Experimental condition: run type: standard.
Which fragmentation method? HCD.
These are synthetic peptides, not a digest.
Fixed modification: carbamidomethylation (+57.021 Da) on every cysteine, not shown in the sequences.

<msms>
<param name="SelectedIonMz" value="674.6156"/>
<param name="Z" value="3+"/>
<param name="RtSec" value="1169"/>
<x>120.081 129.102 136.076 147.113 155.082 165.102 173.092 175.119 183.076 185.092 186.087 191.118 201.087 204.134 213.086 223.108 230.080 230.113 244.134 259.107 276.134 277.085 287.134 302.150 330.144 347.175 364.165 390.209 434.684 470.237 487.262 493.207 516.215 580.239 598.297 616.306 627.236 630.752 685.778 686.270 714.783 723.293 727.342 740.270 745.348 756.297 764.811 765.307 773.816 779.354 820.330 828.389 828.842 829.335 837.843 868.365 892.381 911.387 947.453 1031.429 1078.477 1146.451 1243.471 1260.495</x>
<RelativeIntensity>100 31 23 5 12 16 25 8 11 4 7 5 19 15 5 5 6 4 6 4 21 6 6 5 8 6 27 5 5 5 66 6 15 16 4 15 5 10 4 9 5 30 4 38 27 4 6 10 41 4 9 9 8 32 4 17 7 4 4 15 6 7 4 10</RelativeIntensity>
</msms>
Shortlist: {"EAFQTGQNDYKCSECGK": 0.99}
Molecular formula: C82H124N24O32S2 | Mass error: -0.3 ppm | Matched intensity: 70% | Backbone bonds with an ion: 14 of 16 | Stretches of unproven order: E1-A2, G6-Q7
Marked peaks:
F immonium	120.081
y1-H2O	129.102
Y immonium	136.076
y1	147.113
a2	173.092
b2-H2O	183.076
GQ internal	186.087
b2	201.087
y2	204.134
QT internal	230.113
FQ internal	276.134
QTG internal	287.134
b3-H2O	330.144
y3	364.165
y7++	434.684
y4	493.207
y8++	516.215
y5	580.239
y10++	630.752
y11-H2O++	685.778
y11-NH3++	686.270
y12-NH3++	714.783
y12++	723.293
y6	740.270
y13-H2O++	764.811
y13-H2O++ iso1	765.307
y13++	773.816
y14-H2O++	828.842
y14-NH3++	829.335
y14++	837.843
y7	868.365
y15++	911.387
y8	1031.429
y9	1146.451
y10-NH3	1243.471
y10	1260.495